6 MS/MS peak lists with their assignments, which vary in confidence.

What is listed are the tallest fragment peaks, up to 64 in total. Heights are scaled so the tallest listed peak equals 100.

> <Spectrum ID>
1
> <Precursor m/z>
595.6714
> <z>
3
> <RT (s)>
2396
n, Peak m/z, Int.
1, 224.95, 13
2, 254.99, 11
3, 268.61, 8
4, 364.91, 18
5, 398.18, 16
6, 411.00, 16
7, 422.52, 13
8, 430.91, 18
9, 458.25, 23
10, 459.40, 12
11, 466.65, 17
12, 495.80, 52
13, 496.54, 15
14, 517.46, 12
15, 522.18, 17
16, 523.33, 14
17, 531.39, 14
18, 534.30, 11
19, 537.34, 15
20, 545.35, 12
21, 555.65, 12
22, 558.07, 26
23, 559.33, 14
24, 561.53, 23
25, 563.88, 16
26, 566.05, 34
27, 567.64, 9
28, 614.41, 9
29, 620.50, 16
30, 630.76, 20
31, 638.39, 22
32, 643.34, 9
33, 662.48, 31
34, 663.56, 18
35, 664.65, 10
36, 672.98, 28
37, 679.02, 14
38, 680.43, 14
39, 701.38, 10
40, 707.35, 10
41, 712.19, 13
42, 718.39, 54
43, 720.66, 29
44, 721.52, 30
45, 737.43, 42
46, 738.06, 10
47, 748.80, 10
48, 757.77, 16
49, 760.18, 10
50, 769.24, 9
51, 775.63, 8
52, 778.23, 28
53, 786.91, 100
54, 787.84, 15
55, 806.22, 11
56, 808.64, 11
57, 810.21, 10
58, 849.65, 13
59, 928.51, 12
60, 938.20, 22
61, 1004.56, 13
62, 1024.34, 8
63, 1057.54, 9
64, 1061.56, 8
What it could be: unidentified

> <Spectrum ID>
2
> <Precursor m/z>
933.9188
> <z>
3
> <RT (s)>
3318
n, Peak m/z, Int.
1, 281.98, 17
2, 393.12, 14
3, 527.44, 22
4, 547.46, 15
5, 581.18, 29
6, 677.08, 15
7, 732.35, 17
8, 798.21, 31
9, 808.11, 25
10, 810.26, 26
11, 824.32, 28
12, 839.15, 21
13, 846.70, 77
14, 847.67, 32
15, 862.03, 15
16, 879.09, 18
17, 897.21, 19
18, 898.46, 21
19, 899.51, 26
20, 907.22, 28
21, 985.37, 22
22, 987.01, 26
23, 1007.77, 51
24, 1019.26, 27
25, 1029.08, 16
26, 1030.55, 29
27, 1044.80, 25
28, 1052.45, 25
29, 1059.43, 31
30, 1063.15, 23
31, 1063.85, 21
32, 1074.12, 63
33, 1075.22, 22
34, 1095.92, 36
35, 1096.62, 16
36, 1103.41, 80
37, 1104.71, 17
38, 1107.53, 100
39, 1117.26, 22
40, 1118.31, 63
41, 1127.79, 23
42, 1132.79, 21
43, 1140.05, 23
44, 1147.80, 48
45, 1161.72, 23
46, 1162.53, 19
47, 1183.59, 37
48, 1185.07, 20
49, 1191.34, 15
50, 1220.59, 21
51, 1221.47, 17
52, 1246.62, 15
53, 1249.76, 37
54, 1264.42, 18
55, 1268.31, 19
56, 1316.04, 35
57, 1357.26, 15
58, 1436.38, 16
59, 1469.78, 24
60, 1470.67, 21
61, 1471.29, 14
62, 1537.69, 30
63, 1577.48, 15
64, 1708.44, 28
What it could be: not identified

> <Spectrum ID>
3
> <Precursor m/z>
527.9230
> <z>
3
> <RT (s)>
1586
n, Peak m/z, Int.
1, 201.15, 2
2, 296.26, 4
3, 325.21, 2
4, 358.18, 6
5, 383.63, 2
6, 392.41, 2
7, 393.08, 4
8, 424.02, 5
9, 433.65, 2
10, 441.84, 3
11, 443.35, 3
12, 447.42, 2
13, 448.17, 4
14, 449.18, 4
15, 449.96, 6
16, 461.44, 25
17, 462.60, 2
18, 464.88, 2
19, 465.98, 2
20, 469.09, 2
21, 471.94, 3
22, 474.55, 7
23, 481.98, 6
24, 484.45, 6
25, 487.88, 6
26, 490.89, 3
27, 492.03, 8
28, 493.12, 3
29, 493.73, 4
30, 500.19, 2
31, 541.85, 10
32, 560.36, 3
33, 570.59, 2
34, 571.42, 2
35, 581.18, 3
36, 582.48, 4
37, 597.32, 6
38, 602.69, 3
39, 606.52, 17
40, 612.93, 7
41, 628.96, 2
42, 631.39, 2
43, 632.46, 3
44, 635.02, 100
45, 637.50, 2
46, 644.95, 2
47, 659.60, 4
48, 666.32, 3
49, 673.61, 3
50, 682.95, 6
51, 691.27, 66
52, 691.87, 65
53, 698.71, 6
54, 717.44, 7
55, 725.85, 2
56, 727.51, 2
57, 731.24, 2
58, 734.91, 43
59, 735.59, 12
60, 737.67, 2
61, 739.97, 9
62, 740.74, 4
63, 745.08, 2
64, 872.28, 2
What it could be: unknown

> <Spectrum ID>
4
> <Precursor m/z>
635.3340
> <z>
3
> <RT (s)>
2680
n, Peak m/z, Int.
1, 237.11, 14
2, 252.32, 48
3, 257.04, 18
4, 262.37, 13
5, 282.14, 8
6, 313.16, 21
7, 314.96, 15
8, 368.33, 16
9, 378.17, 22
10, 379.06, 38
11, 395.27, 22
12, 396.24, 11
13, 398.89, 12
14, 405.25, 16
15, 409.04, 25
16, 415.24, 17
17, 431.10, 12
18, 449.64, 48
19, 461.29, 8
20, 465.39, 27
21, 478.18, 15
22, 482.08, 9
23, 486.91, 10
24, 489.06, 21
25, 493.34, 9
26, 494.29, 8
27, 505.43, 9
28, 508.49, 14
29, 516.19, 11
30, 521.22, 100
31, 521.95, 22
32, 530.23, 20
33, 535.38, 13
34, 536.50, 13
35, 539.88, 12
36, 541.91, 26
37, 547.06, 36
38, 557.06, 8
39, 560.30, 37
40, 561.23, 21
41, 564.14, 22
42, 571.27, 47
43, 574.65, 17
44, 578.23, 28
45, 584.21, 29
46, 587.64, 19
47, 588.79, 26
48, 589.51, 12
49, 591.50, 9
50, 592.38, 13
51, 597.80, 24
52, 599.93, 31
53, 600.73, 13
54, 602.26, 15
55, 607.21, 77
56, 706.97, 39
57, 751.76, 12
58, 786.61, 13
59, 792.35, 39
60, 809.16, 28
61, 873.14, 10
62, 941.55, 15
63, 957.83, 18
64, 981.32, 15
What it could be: no reliable match

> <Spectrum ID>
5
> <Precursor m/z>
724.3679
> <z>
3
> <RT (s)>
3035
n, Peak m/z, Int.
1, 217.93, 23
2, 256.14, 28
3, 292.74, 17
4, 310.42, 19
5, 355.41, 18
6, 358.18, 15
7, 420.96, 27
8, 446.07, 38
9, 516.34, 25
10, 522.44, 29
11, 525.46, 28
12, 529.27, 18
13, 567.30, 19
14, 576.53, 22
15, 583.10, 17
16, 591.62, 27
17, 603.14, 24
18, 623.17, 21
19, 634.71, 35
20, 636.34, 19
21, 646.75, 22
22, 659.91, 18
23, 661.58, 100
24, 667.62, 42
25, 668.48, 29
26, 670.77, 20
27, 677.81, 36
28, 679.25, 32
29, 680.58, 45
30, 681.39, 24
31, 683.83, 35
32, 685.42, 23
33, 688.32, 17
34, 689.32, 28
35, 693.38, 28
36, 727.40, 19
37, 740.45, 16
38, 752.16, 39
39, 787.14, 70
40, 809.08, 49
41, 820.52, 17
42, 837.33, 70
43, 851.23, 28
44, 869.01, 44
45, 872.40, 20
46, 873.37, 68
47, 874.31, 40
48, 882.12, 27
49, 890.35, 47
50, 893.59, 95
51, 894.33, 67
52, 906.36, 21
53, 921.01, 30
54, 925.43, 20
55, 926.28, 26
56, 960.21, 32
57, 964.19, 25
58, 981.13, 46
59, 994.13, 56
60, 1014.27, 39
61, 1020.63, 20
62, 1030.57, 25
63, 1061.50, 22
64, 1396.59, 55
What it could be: no reliable match

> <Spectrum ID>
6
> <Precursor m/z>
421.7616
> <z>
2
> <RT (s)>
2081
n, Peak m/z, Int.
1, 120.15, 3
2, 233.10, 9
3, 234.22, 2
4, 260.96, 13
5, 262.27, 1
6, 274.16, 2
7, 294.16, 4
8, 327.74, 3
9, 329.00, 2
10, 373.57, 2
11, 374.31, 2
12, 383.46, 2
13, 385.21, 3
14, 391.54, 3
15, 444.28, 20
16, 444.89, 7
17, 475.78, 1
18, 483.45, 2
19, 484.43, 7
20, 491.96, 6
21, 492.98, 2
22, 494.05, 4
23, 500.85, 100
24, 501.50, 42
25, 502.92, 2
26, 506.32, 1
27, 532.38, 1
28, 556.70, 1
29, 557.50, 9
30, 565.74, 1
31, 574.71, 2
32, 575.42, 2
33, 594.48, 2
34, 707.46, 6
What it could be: no peptide assigned

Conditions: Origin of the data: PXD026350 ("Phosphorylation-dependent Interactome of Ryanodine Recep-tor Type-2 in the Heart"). Sample organism: Mus musculus. The study maps proteins that bind the cardiac ryanodine receptor RyR2 in mouse ventricles and asks how phosphorylation at serine 2814 changes these interactions. Wild-type ventricular lysates were pulled down with anti-RyR2 antibody, IgG isotype control or beads only. Parallel anti-RyR2 pull-downs were done from wild-type, S2814A (non-phosphorylatable) and S2814D (phosphomimetic) knock-in mice. Experimental condition: material: heart ventricle lysate. enzyme=trypsin. The fragmentation method was CID, and the measurements were made on LTQ Orbitrap Discovery. Fragments were measured at unit resolution, so match them within 0.5 m/z.